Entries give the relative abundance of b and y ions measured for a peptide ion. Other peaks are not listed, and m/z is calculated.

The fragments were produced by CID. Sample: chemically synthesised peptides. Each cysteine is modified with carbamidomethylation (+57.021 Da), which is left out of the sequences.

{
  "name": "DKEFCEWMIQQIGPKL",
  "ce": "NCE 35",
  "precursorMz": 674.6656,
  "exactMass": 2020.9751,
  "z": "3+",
  "peaks": [[244.129, 6, "b2"], [260.197, 5, "y2"], [328.211, 4, "y6(2+)"], [340.639, 3, "b5(2+)"], [357.250, 22, "y3"], [373.172, 5, "b3"], [392.240, 7, "y7(2+)"], [405.160, 2, "b6(2+)"], [414.271, 51, "y4"], [448.782, 13, "y8(2+)"], [498.200, 16, "b7(2+)"], [514.302, 8, "y9(2+)"], [520.240, 10, "b4"], [527.355, 30, "y5"], [563.720, 15, "b8(2+)"], [607.342, 10, "y10(2+)"], [620.262, 38, "b9(2+)"], [655.414, 40, "y6"], [680.271, 5, "b5"], [684.292, 13, "b10(2+)"], [748.321, 45, "b11(2+)"], [751.878, 8, "y12(2+)"], [783.472, 45, "y7"], [804.863, 100, "b12(2+)"], [809.313, 10, "b6"], [825.413, 10, "y13(2+)"], [833.374, 73, "b13(2+)"], [881.900, 12, "b14(2+)"], [889.934, 19, "y14(2+)"], [896.556, 30, "y8"], [945.948, 61, "b15(2+)"], [953.981, 2, "y15(2+)"], [995.393, 11, "b7"], [1027.597, 6, "y9"], [1126.433, 18, "b8"], [1239.517, 5, "b9"], [1367.576, 1, "b10"]]
}

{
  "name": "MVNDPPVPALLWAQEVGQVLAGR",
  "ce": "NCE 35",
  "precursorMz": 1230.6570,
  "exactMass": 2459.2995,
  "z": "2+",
  "peaks": [[416.262, 2, "y4"], [515.330, 2, "y5"], [700.410, 9, "y7"], [753.360, 15, "b7"], [799.478, 4, "y8"], [854.481, 2, "y16(2+)"], [921.450, 2, "b9"], [928.521, 5, "y9"], [952.541, 2, "y18(2+)"], [1001.068, 100, "y19(2+)"], [1034.534, 3, "b10"], [1056.580, 6, "y10"], [1058.581, 5, "y20(2+)"], [1115.603, 3, "y21(2+)"], [1127.617, 9, "y11"], [1147.618, 6, "b11"], [1313.696, 10, "y12"], [1333.697, 4, "b12"], [1404.734, 3, "b13"], [1426.780, 5, "y13"], [1532.793, 1, "b14"], [1539.864, 3, "y14"], [1661.836, 4, "b15"], [1707.954, 31, "y16"], [1760.904, 4, "b16"], [1904.075, 2, "y18"]]
}

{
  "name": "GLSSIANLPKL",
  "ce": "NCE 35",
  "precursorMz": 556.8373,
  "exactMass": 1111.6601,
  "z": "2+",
  "peaks": [[171.113, 2, "b2"], [258.145, 4, "b3"], [260.197, 7, "y2"], [345.177, 2, "b4"], [357.250, 100, "y3"], [458.261, 20, "b5"], [470.334, 17, "y4"], [471.785, 28, "y9(2+)"], [491.290, 28, "b10(2+)"], [528.327, 11, "y10(2+)"], [529.298, 16, "b6"], [584.377, 20, "y5"], [643.341, 6, "b7"], [655.414, 47, "y6"], [756.425, 36, "b8"], [768.498, 7, "y7"], [853.478, 4, "b9"], [855.530, 9, "y8"], [942.562, 18, "y9"], [981.573, 8, "b10"]]
}

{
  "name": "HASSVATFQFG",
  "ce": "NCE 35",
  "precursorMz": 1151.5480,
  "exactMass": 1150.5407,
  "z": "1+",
  "peaks": [[383.167, 1, "b4"], [482.236, 6, "b5"], [553.273, 13, "b6"], [599.282, 1, "y5"], [654.321, 12, "b7"], [670.320, 2, "y6"], [769.388, 2, "y7"], [801.389, 39, "b8"], [856.420, 4, "y8"], [929.448, 70, "b9"], [943.452, 7, "y9"], [1014.489, 2, "y10"], [1076.516, 100, "b10"]]
}

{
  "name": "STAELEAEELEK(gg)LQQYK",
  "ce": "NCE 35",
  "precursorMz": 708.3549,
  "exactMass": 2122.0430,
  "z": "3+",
  "peaks": [[260.124, 1, "b3"], [310.176, 6, "y2"], [389.167, 6, "b4"], [438.235, 6, "y3"], [461.261, 6, "y6(2+)"], [502.251, 4, "b5"], [525.783, 4, "y7(2+)"], [566.293, 11, "y4"], [582.325, 4, "y8(2+)"], [631.293, 4, "b6"], [646.846, 10, "y9(2+)"], [679.377, 21, "y5"], [702.330, 3, "b7"], [722.844, 3, "b12(2+)"], [746.886, 24, "y11(2+)"], [811.407, 31, "y12(2+)"], [831.373, 2, "b8"], [867.949, 71, "y13(2+)"], [907.444, 3, "b15(2+)"], [921.515, 4, "y6"], [932.470, 66, "y14(2+)"], [960.416, 4, "b9"], [967.989, 100, "y15(2+)"], [988.976, 4, "b16(2+)"], [1018.513, 3, "y16(2+)"], [1050.558, 3, "y7"], [1073.500, 1, "b10"], [1202.542, 2, "b11"]]
}